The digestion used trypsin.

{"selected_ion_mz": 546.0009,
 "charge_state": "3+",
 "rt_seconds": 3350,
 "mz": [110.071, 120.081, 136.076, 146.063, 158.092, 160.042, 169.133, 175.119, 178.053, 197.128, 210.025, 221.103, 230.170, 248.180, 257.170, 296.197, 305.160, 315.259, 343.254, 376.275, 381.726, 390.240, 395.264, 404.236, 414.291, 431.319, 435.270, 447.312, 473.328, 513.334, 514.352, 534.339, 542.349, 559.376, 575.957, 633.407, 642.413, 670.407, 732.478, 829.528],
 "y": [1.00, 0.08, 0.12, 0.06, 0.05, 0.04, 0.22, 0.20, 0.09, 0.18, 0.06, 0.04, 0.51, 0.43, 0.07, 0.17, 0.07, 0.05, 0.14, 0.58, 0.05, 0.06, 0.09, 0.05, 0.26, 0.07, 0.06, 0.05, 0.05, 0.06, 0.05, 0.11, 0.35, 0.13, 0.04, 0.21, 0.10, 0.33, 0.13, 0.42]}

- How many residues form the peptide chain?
  The peptide has 12 residues.

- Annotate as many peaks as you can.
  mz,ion
175.119,y1+
435.270,y3+
534.339,y4+
633.407,y5+
732.478,y6+
829.528,y7+
343.254,b1+
414.291,b2+
542.349,b3+
670.407,b4+
404.236,b5++
158.092,y1-NH3+
305.160,y2-NH3+
315.259,a1+
514.352,a3+
642.413,a4+
169.133,internal PV-CO
197.128,internal PV
296.197,internal PVV
395.264,internal PVVV
110.071,imm. H
120.081,imm. F
230.170,tag ion

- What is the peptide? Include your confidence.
  1. (tmt)-LAQQHPVVVLFR	very strong, 99%

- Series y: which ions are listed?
  y1, y3, y4, y5, y6 and y7.

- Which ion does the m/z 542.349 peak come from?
  It is b3+ at m/z 542.349: the first 3 residues (LAQ), charge 1+.